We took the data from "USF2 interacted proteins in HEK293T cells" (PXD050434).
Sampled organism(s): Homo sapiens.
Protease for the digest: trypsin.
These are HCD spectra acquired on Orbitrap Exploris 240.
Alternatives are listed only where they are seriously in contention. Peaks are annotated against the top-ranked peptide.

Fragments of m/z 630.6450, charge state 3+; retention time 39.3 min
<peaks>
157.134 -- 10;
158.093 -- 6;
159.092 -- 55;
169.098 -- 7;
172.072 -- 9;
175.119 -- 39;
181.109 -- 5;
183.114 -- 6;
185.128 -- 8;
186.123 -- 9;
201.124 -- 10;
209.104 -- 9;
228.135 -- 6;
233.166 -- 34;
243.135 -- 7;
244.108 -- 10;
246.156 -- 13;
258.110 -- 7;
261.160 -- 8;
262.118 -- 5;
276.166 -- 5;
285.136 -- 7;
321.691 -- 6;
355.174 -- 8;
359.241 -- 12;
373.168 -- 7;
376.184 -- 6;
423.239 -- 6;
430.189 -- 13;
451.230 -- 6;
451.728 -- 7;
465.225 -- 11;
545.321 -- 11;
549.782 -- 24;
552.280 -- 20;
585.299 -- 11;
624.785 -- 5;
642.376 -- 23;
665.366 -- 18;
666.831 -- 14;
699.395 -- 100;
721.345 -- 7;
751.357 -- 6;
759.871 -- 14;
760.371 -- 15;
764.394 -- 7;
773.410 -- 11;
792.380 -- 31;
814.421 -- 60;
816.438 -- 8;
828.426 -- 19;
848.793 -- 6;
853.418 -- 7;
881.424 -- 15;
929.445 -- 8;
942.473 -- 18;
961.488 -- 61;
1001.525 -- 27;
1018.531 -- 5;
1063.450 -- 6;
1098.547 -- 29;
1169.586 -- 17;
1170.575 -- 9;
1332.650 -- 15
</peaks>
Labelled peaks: 175.119 y1 +R, 246.156 y2 +A, 359.241 y3 +I, 545.321 y4 +W, 642.376 y5 +P, 321.691 y5++, 699.395 y6 +G, 814.421 y7 +D, 961.488 y8 +F, 1098.547 y9 +H, 549.782 y9++, 1169.586 y10 +A, 585.299 y10++, 1332.650 y11 +Y, 666.831 y11++, 759.871 y12++ +W, 881.424 y14++ +GW, 186.123 b2 +KG, 721.345 b5 +WWY, 792.380 b6 +A, 929.445 b7 +H, 465.225 b7++, 624.785 b10++ +FDG, 158.093 y1-NH3, 751.357 y12-NH3++, 169.098 b2-NH3, 355.174 b3-NH3, 764.394 a6, 157.134 int. IA-CO, 181.109 int. AH-CO, 185.128 int. IA, 209.104 int. AH, 244.108 int. GW, 285.136 int. HF, 373.168 int. WW, 430.189 int. GWW, 159.092 immonium W, 760.371 y12++ isotope
Interpretation: KGWWYAHFDGPWIAR (secure, 99%)
Mods: none
Chemical formula: C94H120N24O19
Calculated monoisotopic mass: 1888.9162 Da
Share of listed intensity explained: 72%
Species: Homo sapiens
Measured neutral mass: 1888.913 Da
Order not fixed by the main ion series: none